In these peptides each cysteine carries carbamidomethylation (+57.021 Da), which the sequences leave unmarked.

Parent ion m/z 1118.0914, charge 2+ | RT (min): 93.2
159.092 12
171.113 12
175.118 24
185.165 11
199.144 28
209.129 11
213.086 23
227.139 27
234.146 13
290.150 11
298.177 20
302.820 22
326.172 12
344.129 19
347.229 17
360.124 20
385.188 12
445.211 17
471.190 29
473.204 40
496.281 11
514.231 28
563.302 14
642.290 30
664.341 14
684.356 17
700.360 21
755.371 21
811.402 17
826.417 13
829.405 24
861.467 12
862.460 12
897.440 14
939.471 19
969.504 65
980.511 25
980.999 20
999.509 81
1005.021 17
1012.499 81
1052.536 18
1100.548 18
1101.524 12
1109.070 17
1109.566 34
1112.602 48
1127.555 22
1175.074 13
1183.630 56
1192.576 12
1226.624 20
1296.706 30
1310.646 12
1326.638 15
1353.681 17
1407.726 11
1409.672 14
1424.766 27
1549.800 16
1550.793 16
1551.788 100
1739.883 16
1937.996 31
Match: (+42.01)-ALAPTWEQLALGLEHSETVK, 85%
Formula: C101H159N25O32
Calculated mass: 2234.1583 Da
Matched intensity: 52%
Species: Mus musculus
Peak annotations:
347.23 → y3
563.30 → y5
700.36 → y6
829.41 → y7
999.51 → y9
1112.60 → y10
1183.63 → y11
1296.71 → y12
1424.77 → y13
1739.88 → y15
1938.00 → y17
969.50 → y17++
1005.02 → y18++
227.14 → b2
298.18 → b3
496.28 → b5
811.40 → b7
939.47 → b8
1052.54 → b9
1407.73 → y13-NH3
209.13 → b2-H2O
664.34 → b6-H2O
199.14 → a2
1109.07 → parent-H2O++
1109.57 → parent-NH3++
171.11 → internal LG
385.19 → internal PTW
514.23 → internal PTWE
642.29 → internal PTWEQ
755.37 → internal PTWEQL
159.09 → imm W

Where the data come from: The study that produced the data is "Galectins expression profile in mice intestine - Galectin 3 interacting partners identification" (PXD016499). Sample organism: Mus musculus. Recorded for this sample: strain: C57BL/6; material: jejunum enterocytes. The peptides come from proteins digested with trypsin. The spectra were recorded with HCD fragmentation.